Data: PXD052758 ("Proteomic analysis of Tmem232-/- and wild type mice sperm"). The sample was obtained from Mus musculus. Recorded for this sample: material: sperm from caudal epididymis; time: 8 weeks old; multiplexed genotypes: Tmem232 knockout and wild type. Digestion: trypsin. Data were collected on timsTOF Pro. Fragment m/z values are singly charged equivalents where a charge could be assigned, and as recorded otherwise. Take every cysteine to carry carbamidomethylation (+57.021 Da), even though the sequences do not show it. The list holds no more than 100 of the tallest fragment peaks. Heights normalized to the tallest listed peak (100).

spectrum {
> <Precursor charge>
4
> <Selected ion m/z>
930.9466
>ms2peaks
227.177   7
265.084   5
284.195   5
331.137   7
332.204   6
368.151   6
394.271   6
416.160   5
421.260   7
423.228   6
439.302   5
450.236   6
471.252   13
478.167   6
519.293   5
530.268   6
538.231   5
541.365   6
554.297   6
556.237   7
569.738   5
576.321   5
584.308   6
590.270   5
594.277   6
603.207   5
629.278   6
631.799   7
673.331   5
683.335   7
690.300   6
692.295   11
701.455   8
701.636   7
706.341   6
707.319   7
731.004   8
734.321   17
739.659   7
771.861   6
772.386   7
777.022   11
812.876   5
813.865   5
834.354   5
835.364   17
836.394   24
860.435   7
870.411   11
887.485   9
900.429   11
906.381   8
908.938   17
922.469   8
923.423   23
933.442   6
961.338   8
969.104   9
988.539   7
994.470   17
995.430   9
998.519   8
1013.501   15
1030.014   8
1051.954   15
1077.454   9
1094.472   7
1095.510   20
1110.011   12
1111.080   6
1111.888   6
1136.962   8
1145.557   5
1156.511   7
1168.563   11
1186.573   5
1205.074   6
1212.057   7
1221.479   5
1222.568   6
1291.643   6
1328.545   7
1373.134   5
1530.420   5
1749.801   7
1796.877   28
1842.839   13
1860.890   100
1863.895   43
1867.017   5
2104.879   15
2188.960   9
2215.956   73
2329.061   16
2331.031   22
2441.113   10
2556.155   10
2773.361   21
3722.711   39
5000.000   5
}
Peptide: CQFSLAQECLHHAQDYGGLLLLATASGNASM(ox)VNK
Estimated probability: 90%
Next best: none
Modified residues: oxidation on M31
Calculated mass: 3719.7494 Da
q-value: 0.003
Neutral mass: 3719.757 Da
Order not shown by the fragments: C1-A6, E8-G18, L21-A23, G27-K34
Annotation: 1860.89 = parent^2; 2215.96 = b19; 836.39 = y8; 923.42 = y9; 1095.51 = y11; 994.47 = y10; 835.36 = b7; 2329.06 = b20; 1051.95 = b18^2; 777.02 = b20^3; 906.38 = y9-NH3; 1156.51 = b20-NH3^2; 707.32 = b6; 631.80 = y13-NH3^2; 701.64 = b18^3; 933.44 = b25^3; 690.30 = b6-NH3; 284.20 = internal GLL